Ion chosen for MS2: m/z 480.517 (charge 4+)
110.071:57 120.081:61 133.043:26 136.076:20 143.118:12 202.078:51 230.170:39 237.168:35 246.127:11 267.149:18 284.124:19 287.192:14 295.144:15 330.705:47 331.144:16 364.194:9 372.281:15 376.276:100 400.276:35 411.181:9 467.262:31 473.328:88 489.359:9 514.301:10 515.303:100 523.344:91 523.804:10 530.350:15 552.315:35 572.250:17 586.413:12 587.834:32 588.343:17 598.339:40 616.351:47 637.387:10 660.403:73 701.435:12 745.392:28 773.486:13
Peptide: (tmt)-GLDTEAGIC(cam)IHFK(tmt)
Confidence in the match: 99%
Elemental formula: C80[13C]8H141N19[15N]2O24S; Calculated monoisotopic mass: 1918.0388 Da; Intensity explained: 71%; Backbone bonds with an ion: 12 of 12; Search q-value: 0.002; Neutral mass: 1918.039 Da; Order taken from the database: none
Interpreted peaks: 110.071 = H immonium, 120.081 = F immonium, 133.043 = C(cam) immonium, 230.170 = whole tag, 287.192 = b1, 330.705 = y3++, 331.144 = GIC(cam) internal, 372.281 = a2, 376.276 = y1, 400.276 = b2, 411.181 = C(cam)IH internal, 467.262 = y5++, 515.303 = b3, 523.344 = y2, 523.804 = y6++, 552.315 = y7++, 587.834 = y8++, 598.339 = b4-H2O, 616.351 = b4, 660.403 = y3, 745.392 = b5, 773.486 = y4

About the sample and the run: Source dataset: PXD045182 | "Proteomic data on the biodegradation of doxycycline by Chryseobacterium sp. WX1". Taxonomy: Chryseobacterium sp. P567. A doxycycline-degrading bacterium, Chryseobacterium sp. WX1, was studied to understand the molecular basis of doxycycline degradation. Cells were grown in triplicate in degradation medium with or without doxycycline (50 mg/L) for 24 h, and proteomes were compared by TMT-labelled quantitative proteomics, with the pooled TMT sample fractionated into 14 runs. Conditions of this sample: strain: WX1; material: cells; time: 24 h; medium: doxycycline degradation medium. The peptides come from proteins digested with trypsin. The instrument was Orbitrap Exploris 480, and the fragmentation method was HCD.